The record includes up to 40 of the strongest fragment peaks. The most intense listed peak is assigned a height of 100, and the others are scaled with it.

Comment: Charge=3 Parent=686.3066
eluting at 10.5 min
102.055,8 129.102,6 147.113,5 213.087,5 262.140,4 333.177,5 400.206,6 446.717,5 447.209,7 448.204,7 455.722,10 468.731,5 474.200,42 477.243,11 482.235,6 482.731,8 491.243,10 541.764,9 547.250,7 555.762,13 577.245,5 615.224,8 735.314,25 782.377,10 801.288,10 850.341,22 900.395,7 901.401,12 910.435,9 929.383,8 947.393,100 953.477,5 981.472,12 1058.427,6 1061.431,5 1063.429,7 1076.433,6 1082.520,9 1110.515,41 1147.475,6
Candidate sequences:
* (pyro)-QKQREEQAEPDGTEDADK, high
Elemental formula: C82H129N25O37
Explained intensity: 86%
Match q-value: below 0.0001
Protein: Myosin-6 (MYH6, P13533)
Order not fixed by the main ion series: Q1-E6, G12-T13
Matched peaks:
y9	947.393
y9²⁺	474.200
b9	1110.515
y7	735.314
y8	850.341
b9²⁺	555.762
b8	981.472
b7²⁺	455.722
b6	782.377
b8²⁺	491.243
b7	910.435
a9	1082.520
PDGTED internal	615.224
b8-NH3²⁺	482.731
y9-H2O	929.383
immonium E	102.055
b9-NH3²⁺	547.250
b7-NH3²⁺	447.209
y4	448.204
y10	1076.433
y1-H2O	129.102
b8-H2O²⁺	482.235
y11	1147.475
y10-H2O	1058.427
a8	953.477
y3	333.177
y1	147.113
b7-H2O²⁺	446.717
y5	577.245
PD internal	213.087
y2	262.140

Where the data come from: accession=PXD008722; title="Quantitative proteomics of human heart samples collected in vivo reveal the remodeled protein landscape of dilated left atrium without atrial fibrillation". Organism of origin: Homo sapiens. Sample conditions: material: right atrium biopsy; clinical group: mitral valve regurgitation; fraction: 6. Cleaved with trypsin. Setup: Q Exactive, HCD.